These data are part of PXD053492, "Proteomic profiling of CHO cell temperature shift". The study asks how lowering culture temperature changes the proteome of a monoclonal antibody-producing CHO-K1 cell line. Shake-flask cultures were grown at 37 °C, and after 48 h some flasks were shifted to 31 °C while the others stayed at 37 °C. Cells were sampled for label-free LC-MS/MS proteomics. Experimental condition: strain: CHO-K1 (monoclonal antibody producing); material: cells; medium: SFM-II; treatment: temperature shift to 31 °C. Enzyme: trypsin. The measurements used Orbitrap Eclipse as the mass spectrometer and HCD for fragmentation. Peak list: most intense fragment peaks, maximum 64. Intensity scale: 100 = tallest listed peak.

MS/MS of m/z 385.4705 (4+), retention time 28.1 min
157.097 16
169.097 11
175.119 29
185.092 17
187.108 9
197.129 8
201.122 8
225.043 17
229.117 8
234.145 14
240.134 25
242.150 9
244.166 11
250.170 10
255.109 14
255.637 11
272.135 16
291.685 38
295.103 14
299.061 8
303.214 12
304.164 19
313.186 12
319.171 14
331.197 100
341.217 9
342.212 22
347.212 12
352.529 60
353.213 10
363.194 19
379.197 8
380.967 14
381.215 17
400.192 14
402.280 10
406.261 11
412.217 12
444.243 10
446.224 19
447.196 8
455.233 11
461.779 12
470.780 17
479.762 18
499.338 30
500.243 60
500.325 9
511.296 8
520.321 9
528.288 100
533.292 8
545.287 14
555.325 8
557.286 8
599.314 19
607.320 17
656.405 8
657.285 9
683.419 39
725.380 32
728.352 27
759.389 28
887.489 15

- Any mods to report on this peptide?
  No modification to report.

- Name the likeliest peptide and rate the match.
  DRLDVEKPSPVRK
Posterior probability: 0.99

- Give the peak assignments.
  250.170,y4++
255.109,b2-NH3+
272.135,b2+
303.214,y2+
313.186,internal KPS
342.212,y6++
347.212,y9+++
380.967,precursor-H2O++++
381.215,precursor-NH3++++
402.280,y3+
406.261,y7++
461.779,y8-H2O++
470.780,y8++
499.338,y4+
500.243,b4+
520.321,y9++
599.314,b5+
683.419,y6+
728.352,b6+